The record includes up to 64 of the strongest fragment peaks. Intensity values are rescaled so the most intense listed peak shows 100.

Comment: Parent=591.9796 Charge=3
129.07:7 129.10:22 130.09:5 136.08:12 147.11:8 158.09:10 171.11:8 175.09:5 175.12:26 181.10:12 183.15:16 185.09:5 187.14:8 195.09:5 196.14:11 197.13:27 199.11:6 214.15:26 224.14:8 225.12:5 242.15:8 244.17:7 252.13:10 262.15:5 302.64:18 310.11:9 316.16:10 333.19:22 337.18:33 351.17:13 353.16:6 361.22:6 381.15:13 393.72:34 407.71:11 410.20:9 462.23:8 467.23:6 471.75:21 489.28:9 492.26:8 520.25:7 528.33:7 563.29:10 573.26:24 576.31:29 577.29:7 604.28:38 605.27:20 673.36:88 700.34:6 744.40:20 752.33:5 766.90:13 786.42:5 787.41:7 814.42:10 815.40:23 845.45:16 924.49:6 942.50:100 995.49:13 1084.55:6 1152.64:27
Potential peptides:
1. QLAN[Deamidated]GHPLPTAPSQVSR, 90%
Formula: C76H124N24O25
Theoretical neutral mass: 1772.9169 Da
Precursor mass error: +0.0 ppm
Explained intensity: 68%
Backbone bonds with an ion: 11 of 16
Protein: Stage 0 sporulation protein A homolog (spo0A, P52941)
Protein positions: 121-137
Organism: Moorella thermoacetica
Measured neutral mass: 1772.917 Da
Matched peaks: 175.12 y1 | 262.15 y2 | 361.22 y3 | 489.28 y4 | 576.31 y5 | 673.36 y6 | 337.18 y6^2 | 744.40 y7 | 845.45 y8 | 942.50 y9 | 471.75 y9^2 | 1152.64 y11 | 766.90 y15^2 | 242.15 b2 | 158.09 y1-NH3 | 924.49 y9-H2O | 224.14 b2-H2O | 225.12 b2-NH3 | 410.20 b4-H2O | 467.23 b5-H2O | 604.28 b6-H2O | 605.27 b6-NH3 | 302.64 b6-H2O^2 | 351.17 b7-H2O^2 | 814.42 b8-H2O | 815.40 b8-NH3 | 407.71 b8-H2O^2 | 1084.55 b11-NH3 | 214.15 a2 | 171.11 int(PT-CO) | 181.10 int(PT-H2O) | 185.09 int(PS) | 195.09 int(GH) | 199.11 int(PT) | 310.11 int(N[Deamidated]GH) | 381.15 int(AN[Deamidated]GH)

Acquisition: The sample under study is from Moorella thermoacetica ATCC 39073. The peptides result from digestion with trypsin. Acquired on Exactive Plus with HCD.